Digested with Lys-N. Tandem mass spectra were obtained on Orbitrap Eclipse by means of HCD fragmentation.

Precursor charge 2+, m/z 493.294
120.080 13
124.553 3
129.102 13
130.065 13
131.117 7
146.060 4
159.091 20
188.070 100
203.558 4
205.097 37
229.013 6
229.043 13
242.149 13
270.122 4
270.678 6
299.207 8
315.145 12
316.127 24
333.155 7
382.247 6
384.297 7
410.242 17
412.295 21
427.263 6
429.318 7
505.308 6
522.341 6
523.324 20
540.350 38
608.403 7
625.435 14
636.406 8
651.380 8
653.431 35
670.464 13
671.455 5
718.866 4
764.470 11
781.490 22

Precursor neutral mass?
984.573 Da; that is (m/z − 1.00728) times 2.

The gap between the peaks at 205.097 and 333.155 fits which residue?
With a residue mass of 128.059, glutamine (Q) matches the gap of 128.058.

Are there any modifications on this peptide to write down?
None.

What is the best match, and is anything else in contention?
KGLLQLQW, 0.99

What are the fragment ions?
540.350 (b5) | 205.097 (y1) | 653.431 (b6) | 316.127 (y2-NH3) | 781.490 (b7) | 412.295 (b4) | 523.324 (b5-NH3) | 159.091 (imm. W) | 625.435 (a6) | 242.149 (internal-LQ) | 315.145 (y2-H2O) | 764.470 (b7-NH3) | 636.406 (b6-NH3) | 299.207 (b3) | 333.155 (y2) | 384.297 (a4) | 270.678 (b5++) | 382.247 (b7-H2O++) | 522.341 (b5-H2O)